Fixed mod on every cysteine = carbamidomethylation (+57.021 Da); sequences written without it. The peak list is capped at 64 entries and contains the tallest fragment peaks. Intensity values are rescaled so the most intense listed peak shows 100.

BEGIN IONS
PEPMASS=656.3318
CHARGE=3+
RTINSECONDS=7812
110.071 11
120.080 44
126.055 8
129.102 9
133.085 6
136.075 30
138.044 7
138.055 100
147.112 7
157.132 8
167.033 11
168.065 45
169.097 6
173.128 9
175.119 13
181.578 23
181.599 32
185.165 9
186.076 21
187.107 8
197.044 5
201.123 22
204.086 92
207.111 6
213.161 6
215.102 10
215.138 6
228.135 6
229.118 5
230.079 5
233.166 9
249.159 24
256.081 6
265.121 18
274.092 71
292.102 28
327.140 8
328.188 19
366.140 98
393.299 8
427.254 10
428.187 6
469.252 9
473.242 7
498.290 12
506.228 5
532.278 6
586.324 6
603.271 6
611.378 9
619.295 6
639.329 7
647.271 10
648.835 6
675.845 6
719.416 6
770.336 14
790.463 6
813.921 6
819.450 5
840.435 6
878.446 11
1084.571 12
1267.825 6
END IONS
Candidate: VDIVAINDPFIDLNYM[Oxidation]V - 98%
Modified residues: oxidation on M16
Precursor error: -1.1 ppm
Intensity explained: 21%
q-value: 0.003
Taxon: Homo sapiens
Measured neutral mass: 1965.974 Da
Cleavage: one end was not made by the enzyme
Peak annotations:
120.080	Imm-F
136.075	Imm-Y
187.107	a2
201.123	y2-CH4SO
215.102	b2
265.121	y2
328.188	b3
427.254	b4
428.187	y3
498.290	b5
611.378	b6
770.336	y6
840.435	b8
1084.571	b10

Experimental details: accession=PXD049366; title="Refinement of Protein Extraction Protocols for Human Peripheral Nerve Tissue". Species: Homo sapiens. The sample: material: sural nerve tissue, fresh frozen; extract: RIPA buffer then 8 M urea, Bullet Blender; dose: 4700 µg tissue. The protease here was trypsin. For these measurements the instrument was Orbitrap Eclipse and fragmentation was done by HCD.